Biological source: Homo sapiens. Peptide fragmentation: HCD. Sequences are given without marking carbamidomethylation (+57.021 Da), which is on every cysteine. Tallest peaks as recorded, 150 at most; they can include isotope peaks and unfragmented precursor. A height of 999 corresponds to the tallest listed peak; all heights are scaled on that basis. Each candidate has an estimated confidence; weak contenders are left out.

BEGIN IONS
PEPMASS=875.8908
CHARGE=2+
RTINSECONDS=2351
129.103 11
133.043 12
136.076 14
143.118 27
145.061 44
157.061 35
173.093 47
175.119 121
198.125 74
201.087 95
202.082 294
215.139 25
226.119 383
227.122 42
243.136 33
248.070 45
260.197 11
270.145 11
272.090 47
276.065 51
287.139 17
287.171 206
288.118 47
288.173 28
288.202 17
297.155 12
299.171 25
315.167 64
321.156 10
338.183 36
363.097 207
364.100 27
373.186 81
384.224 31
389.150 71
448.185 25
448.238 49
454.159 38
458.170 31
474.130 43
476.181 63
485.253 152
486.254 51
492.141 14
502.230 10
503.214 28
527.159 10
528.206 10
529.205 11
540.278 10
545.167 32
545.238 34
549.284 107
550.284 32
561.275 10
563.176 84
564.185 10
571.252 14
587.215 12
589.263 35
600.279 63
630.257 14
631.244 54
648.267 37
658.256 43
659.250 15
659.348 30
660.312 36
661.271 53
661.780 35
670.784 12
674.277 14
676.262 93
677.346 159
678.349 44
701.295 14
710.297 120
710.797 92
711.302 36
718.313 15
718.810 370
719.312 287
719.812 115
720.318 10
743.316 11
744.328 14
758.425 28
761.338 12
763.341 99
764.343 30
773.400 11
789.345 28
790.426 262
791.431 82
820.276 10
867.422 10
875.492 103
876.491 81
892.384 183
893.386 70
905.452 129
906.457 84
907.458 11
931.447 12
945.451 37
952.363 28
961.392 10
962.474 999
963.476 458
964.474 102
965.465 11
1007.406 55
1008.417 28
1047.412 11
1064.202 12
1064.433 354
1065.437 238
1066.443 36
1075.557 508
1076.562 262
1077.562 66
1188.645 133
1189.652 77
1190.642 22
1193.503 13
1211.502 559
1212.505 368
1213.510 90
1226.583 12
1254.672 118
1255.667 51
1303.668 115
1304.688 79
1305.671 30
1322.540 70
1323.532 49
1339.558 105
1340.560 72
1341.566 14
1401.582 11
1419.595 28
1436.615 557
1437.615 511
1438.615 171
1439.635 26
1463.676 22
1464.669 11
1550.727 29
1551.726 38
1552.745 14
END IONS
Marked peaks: y1 +R = 175.119; y2 +Y = 338.183; y3 +F = 485.253; y4 +D = 600.279; y5 +Y = 763.341; y6 +E = 892.384; y7 +D = 1007.406; y8 +G = 1064.433; y9 +F = 1211.502; y10 +Q = 1339.558; y11 +P = 1436.615; y11(2+) = 718.810; b2 +SG = 145.061; b3 +G = 202.082; b4 +L = 315.167; b6 +PQ = 540.278; y2-NH3 = 321.156; y8-NH3 = 1047.412; y10-NH3 = 1322.540; y11-NH3 = 1419.595; y11-NH3(2+) = 710.297; b4-H2O = 297.155; a4 = 287.171; internal-PQF = 373.186; internal-QFGD = 448.185; internal-PQFGD = 545.238; internal-PQFGDE = 674.277; imm Y = 136.076; a4 iso1 = 288.173; y3 iso1 = 486.254; y11-NH3(2+) iso1 = 710.797; y11-NH3(2+) iso2 = 711.302; y11(2+) iso1 = 719.312; y11(2+) iso2 = 719.812; y11(2+) iso3 = 720.318; y5 iso1 = 764.343; y6 iso1 = 893.386; y7 iso1 = 1008.417; y8 iso1 = 1065.437; y8 iso2 = 1066.443; y9 iso1 = 1212.505; y9 iso2 = 1213.510; y10-NH3 iso1 = 1323.532; y10 iso1 = 1340.560; y10 iso2 = 1341.566; y11 iso1 = 1437.615; y11 iso2 = 1438.615
Call: SGGLPQFGDEYDFYR
Estimated confidence: confident
Modifications: none
Elemental formula: C80H107N19O26
Error: +2.0 ppm
Protein match: Exosome complex component 10 (EXOSC10, Q01780)
Protein positions: 50-64
Measured neutral mass: 1749.767 Da
Order not shown by the fragments: S1-G2
Probable co-eluting peptide: AESCDLLGDIQTCIR (2+), giving b2 = 201.087; b3 = 288.118; y2 = 288.202; y4 = 549.284; b5 = 563.176; b6 = 676.262; y5 = 677.346; b7 = 789.345; y6 = 790.426; y7 = 905.452; b9 = 961.392; y8 = 962.474; y9 = 1075.557; y10 = 1188.645; y11 = 1303.668; y13 = 1550.727